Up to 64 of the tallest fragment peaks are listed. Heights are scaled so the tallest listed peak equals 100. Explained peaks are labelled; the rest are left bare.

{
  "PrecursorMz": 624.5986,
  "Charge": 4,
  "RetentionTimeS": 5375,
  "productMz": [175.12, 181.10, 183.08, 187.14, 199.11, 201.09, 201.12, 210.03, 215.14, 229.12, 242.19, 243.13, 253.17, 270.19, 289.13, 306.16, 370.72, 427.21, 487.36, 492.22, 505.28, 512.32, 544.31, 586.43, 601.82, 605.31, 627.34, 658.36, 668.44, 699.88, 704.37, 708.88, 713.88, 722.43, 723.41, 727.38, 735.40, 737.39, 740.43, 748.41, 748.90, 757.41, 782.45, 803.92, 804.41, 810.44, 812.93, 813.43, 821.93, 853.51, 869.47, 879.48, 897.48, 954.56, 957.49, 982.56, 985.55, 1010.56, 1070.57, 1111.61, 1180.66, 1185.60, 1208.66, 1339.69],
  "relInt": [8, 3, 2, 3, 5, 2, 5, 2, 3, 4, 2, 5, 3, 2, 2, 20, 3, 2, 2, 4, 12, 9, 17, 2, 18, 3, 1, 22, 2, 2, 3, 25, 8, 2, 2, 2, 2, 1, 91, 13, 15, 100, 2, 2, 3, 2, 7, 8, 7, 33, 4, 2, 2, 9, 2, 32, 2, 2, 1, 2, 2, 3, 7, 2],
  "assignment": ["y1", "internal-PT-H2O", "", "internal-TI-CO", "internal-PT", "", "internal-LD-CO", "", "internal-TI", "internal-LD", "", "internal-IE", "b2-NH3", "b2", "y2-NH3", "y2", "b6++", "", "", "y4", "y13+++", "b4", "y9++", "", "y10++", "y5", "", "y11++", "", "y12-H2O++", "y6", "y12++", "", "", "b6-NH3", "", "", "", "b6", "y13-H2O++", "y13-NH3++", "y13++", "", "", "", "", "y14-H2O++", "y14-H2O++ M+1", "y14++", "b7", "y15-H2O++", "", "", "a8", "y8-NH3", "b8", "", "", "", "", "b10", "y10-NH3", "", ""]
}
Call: LRIELDIEPTIDLNRVLGEMR - 99%
Mods: none; Theoretical neutral mass: 2494.3577 Da; Precursor error: +3.0 ppm; Intensity explained: 90%; Bonds covered: 14 of 20; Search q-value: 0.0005; Species: Homo sapiens; Order not shown by the fragments: L1-R2, I3-E4, L5-D6, L13-R15, G18-E19

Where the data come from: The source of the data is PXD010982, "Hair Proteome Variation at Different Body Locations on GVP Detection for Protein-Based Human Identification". The analysed material came from Homo sapiens. Single hairs solubilised by ultrasonication in DTT/ammonium bicarbonate/sodium dodecanoate, alkylated, detergent removed by ethyl acetate extraction, spin-filter concentrated, trypsin digested; nano-LC C18 107-min gradient, Q Exactive Plus, positive mode, data-dependent top-10 HCD. Conditions of this sample: material: hair. enzyme=trypsin. Fragmentation was carried out by HCD.